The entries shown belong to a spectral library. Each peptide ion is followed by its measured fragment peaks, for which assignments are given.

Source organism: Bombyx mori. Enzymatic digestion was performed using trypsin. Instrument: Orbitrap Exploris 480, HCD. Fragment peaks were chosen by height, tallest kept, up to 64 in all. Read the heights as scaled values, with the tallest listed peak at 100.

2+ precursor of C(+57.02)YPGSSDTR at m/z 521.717
110.072 / 18
126.092 / 23
129.103 / 30
130.087 / 9
133.043 / 9 = a1
136.076 / 10 = imm. Y
147.113 / 15
154.086 / 4
155.081 / 3 = PG internal
157.134 / 7
159.092 / 3
161.038 / 4
166.062 / 7
167.118 / 3
169.098 / 3
175.119 / 9 = y1
178.054 / 3
185.129 / 3
188.071 / 3
205.098 / 15
207.124 / 3
214.119 / 3
223.108 / 6
233.093 / 7
234.146 / 3
235.119 / 10
237.136 / 4
241.118 / 3
251.085 / 8
252.109 / 3
276.167 / 36 = y2
278.093 / 3
279.079 / 10
294.148 / 3
296.107 / 87 = a2
315.185 / 5
324.103 / 7 = b2
360.170 / 20 = y7(2+)
427.864 / 5
428.195 / 4
444.173 / 7 = PGSSD internal
449.237 / 6
454.541 / 3
460.215 / 4 = y4-H2O
460.549 / 3
470.760 / 5
503.233 / 3
551.274 / 3
565.259 / 5 = y5
586.295 / 3
622.281 / 18 = y6
629.364 / 13
641.292 / 6
666.300 / 3
700.406 / 10
701.328 / 4 = y7-H2O
702.314 / 5 = y7-NH3
719.334 / 100 = y7
750.360 / 3
787.433 / 13
797.421 / 6
805.419 / 3
829.353 / 5
943.416 / 4
Est. probability: 99%